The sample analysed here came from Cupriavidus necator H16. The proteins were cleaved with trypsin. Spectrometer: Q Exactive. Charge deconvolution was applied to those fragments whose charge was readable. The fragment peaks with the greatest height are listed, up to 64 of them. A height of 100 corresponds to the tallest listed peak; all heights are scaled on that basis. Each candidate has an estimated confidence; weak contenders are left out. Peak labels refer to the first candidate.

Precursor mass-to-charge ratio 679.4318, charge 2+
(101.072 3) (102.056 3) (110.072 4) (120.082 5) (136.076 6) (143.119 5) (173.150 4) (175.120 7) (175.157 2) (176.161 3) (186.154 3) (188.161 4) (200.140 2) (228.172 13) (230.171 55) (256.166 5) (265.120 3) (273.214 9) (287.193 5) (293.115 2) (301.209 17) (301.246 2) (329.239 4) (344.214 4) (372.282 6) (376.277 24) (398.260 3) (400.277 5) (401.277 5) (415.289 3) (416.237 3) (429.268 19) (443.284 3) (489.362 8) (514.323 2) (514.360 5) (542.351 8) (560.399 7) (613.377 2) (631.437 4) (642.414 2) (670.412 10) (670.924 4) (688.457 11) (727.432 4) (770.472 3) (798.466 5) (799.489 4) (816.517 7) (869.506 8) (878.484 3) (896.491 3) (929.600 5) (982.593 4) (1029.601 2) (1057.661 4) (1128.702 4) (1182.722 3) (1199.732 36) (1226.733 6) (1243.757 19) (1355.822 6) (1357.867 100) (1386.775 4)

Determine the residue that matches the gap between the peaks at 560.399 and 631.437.
The spacing of 71.038 matches alanine (A), whose residue mass is 71.037.

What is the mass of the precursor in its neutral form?
(m/z − 1.00728) × 2 = 1356.849 Da.

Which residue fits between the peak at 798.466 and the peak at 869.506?
The distance between the peaks is 71.040, which fits the residue mass of alanine (A), 71.037.

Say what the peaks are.
376.277 -> y1, 489.362 -> y2, 560.399 -> y3, 631.437 -> y4, 688.457 -> y5, 816.517 -> y6, 929.600 -> y7, 1057.661 -> y8, 301.209 -> b1, 429.268 -> b2, 542.351 -> b3, 670.412 -> b4, 727.432 -> b5, 798.466 -> b6, 869.506 -> b7, 982.593 -> b8, 799.489 -> y6-NH3, 273.214 -> a1, 401.277 -> a2, 514.360 -> a3, 642.414 -> a4, 770.472 -> a6, 670.924 -> precursor-NH3++, 1357.867 -> precursor, 256.166 -> internal AAL, 101.072 -> immonium Q, 230.171 -> cleaved tag

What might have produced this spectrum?
[TMT6plex]-AQLQGAALK[TMT6plex], near certain, 99%

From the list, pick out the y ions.
y1, y2, y3, y4, y5, y6, y7 and y8.

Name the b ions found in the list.
b1, b2, b3, b4, b5, b6, b7 and b8.

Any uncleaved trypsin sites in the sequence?
No missed sites.

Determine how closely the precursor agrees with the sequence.
The error is -0.3 ppm, given a calculated m/z of 679.4320.